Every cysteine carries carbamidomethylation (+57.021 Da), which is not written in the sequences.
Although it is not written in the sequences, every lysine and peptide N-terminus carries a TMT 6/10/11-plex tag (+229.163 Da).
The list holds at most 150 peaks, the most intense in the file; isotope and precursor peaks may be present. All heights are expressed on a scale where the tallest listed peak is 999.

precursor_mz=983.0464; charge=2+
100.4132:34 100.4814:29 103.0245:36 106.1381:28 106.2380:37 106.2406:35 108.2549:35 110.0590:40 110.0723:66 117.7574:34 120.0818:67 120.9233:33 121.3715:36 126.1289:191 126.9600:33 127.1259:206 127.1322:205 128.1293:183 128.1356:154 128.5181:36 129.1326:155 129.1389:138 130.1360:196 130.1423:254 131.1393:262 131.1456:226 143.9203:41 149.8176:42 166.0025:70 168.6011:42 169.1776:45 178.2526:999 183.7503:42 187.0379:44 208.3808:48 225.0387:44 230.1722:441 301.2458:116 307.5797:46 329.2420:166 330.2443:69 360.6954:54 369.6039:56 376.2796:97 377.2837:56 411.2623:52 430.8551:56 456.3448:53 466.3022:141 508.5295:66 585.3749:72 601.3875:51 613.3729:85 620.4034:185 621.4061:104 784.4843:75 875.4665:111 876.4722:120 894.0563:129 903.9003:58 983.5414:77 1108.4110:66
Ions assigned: immonium H (110.0723), immonium F (120.0818), tag reporter (126.1289), tag reporter (127.1259), tag reporter (127.1322), tag reporter (128.1293), tag reporter (128.1356), tag reporter (129.1326), tag reporter (129.1389), tag reporter (130.1360), tag reporter (130.1423), tag reporter (131.1393), tag reporter (131.1456), tag ion (230.1722), a1 (301.2458), b1 (329.2420), b1 isotope (330.2443), y1 (376.2796), b2 (466.3022), a3 (585.3749), b3 (613.3729), y3 (620.4034), y3 isotope (621.4061), b5 (875.4665), b5 isotope (876.4722)
ID: VHFFDIENNPFK
P(correct): 0.99
Alternative assignments: nothing close
Mods: only the fixed ones; Chemical formula: C88[13C]8H139N19[15N]2O23; Error: +11.2 ppm; Bond coverage: 6 of 11; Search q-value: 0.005; Measured neutral mass: 1964.078 Da; Residues whose order the peaks leave open: F4-D5, I6-N9, P10-F11

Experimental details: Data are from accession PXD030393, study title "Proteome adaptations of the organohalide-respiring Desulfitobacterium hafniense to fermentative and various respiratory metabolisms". The specimen is from Desulfitobacterium hafniense DCB-2. Conditions of this sample: strain: DCB-2; material: cells; extract: OFF-Gel peptide fraction; fraction: 05. Protein digestion was performed with trypsin. Mass spectrometer: Orbitrap Fusion Lumos. Fragmentation method: HCD.